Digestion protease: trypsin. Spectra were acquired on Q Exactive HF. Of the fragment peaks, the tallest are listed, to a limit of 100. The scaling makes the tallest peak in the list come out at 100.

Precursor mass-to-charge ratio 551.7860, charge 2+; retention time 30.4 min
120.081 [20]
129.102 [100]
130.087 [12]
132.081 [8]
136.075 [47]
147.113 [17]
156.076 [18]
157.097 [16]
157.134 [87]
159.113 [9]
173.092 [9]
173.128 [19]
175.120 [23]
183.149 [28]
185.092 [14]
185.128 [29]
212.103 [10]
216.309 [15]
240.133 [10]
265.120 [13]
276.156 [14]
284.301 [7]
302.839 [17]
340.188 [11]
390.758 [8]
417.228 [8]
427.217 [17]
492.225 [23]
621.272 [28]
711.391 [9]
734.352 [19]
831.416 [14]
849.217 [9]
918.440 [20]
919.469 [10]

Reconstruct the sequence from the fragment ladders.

Precursor at m/z 551.7860 and 2+, hence neutral mass 1101.557 Da.

y fragments, read from the C-terminus, starting with one water and one proton (19.018):
y1 147.113: +128.095 = K
y2 276.156: +129.043 = E
y4 492.225: +216.069 = a mass that would fit D + T, or E + S
y5 621.272: +129.047 = E
y6 734.352: +113.080 = L/I
y7 831.416: +97.064 = P
y8 918.440: +87.024 = S
How far from the last y ion to MH+? 184.12 = a mass that would fit A + L/I

What the steps support is [184.12]SPLE[216.069]EK; they leave the rest open. L = Leu or Ile.

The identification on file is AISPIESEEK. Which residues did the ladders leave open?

- AI: calculated 184.121, observed 184.12
- SE: calculated 216.075, observed 216.069
Peptide mass: 1101.555 Da (calculated).

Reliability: 99%
Annotated peaks:
129.102,y1-H2O
130.087,y1-NH3
147.113,y1
157.134,a2
185.128,b2
276.156,y2
340.188,internal-PIE
427.217,internal-SPIE
492.225,y4
621.272,y5
734.352,y6
831.416,y7
918.440,y8